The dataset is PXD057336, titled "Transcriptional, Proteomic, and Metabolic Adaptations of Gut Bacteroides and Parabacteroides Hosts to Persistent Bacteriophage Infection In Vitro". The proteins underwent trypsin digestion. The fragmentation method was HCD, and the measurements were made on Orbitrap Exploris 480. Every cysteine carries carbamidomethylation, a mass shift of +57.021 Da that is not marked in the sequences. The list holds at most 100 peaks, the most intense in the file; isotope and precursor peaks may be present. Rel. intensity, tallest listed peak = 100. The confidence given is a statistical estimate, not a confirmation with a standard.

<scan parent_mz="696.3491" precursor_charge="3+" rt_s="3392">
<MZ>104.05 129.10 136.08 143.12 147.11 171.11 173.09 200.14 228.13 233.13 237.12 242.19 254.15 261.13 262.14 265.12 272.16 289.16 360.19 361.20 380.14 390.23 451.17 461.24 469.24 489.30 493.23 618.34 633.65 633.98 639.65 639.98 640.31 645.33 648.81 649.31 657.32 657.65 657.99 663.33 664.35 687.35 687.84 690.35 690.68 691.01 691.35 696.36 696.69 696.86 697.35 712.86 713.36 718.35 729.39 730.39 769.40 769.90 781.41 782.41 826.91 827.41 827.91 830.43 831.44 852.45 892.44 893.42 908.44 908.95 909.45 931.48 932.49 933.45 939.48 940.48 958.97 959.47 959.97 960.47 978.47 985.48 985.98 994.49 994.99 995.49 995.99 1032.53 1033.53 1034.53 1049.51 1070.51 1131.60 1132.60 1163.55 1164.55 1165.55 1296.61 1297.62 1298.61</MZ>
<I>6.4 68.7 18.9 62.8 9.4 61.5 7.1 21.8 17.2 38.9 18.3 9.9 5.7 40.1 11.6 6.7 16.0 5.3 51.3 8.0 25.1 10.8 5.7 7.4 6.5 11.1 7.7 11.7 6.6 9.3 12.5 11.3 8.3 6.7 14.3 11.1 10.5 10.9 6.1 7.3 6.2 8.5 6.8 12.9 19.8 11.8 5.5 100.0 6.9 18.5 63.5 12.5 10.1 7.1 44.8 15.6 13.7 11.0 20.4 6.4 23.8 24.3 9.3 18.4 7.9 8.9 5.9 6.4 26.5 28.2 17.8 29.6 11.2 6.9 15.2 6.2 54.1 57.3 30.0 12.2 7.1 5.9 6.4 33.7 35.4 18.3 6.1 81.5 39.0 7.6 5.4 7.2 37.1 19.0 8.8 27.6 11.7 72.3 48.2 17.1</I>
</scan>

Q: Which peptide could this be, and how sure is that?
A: VATYDLKPEMSAYEVKDK - 99%

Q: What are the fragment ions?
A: 147.11 y_1+, 262.14 y_2+, 390.23 y_3+, 489.30 y_4+, 618.34 y_5+, 781.41 y_6+, 852.45 y_7+, 939.48 y_8+, 1070.51 y_9+, 1296.61 y_11+, 648.81 y_11++, 712.86 y_12++, 769.40 y_13++, 826.91 y_14++, 908.44 y_15++, 958.97 y_16++, 639.65 y_16+++, 994.49 y_17++, 171.11 b_2+, 272.16 b_3+, 663.33 b_6+, 129.10 y_1-H2O+, 985.48 y_17-H2O++, 254.15 b_3-H2O+, 645.33 b_6-H2O+, 143.12 a_2+, 690.35 parent-H2O+++, 690.68 parent-NH3+++, 173.09 internal-AT, 237.12 internal-TY-CO, 242.19 internal-LK, 265.12 internal-TY, 380.14 internal-TYD, 493.23 internal-TYDL, 104.05 imm M, 136.08 imm Y, 639.98 y_16+++ 13C, 640.31 y_16+++ 13C2, 649.31 y_11++ 13C, 691.01 parent-NH3+++ 13C, 691.35 parent-NH3+++ 13C2, 713.36 y_12++ 13C, 769.90 y_13++ 13C, 782.41 y_6+ 13C, 827.41 y_14++ 13C, 827.91 y_14++ 13C2, 908.95 y_15++ 13C, 909.45 y_15++ 13C2, 940.48 y_8+ 13C, 959.47 y_16++ 13C, 959.97 y_16++ 13C2, 960.47 y_16++ 13C3, 985.98 y_17-H2O++ 13C, 994.99 y_17++ 13C, 995.49 y_17++ 13C2, 995.99 y_17++ 13C3, 1297.62 y_11+ 13C, 1298.61 y_11+ 13C2
Apparently also in the isolation window: M[Oxidation]LVTTTPTIEGGR [z=2] - 261.13 b_2+, 289.16 y_3+, 360.19 b_3+, 461.24 b_4+, 729.39 y_7+, 830.43 y_8+, 931.48 y_9+, 1032.53 y_10+, 1131.60 y_11+